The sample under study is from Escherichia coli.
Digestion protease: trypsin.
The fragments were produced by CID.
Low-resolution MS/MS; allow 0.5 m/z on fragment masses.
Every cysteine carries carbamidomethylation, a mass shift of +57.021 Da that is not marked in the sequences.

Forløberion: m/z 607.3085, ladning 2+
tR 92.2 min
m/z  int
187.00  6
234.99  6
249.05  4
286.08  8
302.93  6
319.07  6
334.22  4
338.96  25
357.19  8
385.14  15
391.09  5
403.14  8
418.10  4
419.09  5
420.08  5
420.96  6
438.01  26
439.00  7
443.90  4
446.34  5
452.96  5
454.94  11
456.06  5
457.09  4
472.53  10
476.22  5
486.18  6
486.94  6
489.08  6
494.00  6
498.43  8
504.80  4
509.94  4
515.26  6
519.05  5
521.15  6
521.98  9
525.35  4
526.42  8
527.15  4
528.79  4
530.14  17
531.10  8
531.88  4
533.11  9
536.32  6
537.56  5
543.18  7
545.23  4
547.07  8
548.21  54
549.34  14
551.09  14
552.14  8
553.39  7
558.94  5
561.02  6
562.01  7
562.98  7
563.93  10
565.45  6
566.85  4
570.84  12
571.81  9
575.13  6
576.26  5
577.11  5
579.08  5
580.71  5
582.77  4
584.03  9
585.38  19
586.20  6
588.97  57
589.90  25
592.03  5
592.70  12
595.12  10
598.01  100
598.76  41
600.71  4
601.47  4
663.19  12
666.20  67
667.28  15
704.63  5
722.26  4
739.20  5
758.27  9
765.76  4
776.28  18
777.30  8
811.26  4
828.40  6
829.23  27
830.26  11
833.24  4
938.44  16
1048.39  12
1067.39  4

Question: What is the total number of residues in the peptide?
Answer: Residue count: 12.

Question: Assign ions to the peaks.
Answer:
187.00: a(2)
286.08: b(3)
357.19: a(4)
385.14: b(4)
420.08: y(5)-H2O
438.01: y(5)
439.00: y(5) isotope
530.14: b(5)-H2O
531.10: b(5)-H2O isotope
533.11: y(6)-H2O
548.21: b(5)
549.34: b(5) isotope
551.09: y(6)
598.01: precursor-H2O^2
663.19: b(6)
666.20: y(7)
667.28: y(7) isotope
758.27: b(7)-H2O
776.28: b(7)
777.30: b(7) isotope
811.26: y(8)-H2O
829.23: y(8)
830.26: y(8) isotope
833.24: b(8)
1048.39: b(11)

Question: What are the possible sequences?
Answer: TIAVYDLGGGTF (confident)

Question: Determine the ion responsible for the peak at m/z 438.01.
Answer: m/z 438.01 is due to y(5), that is, the last 5 residues (GGGTF), charge 1+.

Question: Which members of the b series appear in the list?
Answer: b3, b4, b5, b6, b7, b8 and b11.

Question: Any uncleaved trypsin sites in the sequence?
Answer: None present.